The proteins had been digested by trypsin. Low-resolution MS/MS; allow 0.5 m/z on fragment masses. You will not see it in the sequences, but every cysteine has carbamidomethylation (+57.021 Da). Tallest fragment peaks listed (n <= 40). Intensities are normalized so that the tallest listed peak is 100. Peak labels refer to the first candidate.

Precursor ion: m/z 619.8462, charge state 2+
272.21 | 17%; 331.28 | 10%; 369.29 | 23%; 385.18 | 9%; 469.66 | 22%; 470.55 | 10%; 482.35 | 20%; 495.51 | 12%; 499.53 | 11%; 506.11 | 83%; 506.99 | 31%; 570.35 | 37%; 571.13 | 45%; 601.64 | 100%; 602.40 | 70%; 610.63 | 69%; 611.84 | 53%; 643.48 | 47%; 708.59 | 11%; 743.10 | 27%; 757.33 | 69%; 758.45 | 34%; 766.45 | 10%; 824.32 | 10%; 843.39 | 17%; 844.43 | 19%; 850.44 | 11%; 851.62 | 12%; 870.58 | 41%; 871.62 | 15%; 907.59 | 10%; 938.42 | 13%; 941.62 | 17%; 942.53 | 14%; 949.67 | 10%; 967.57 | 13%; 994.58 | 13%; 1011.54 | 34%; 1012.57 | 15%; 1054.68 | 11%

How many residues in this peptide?
A total of 12 residues.

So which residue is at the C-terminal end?
Arginine, R.

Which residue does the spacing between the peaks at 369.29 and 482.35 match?
The peaks are 113.06 apart, matching leucine or isoleucine (L/I) with residue mass 113.08.

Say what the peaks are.
y2 272.21; y3 385.18; y6 643.48; y7 757.33; y8 870.58; y9 941.62; y10 1054.68; b4 369.29; b5 482.35; b10 967.57; b10-H2O 949.67; p-H2O++ 610.63; y7 M+1 758.45; y8 M+1 871.62

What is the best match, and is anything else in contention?
PSLAINGSNLPR (secure)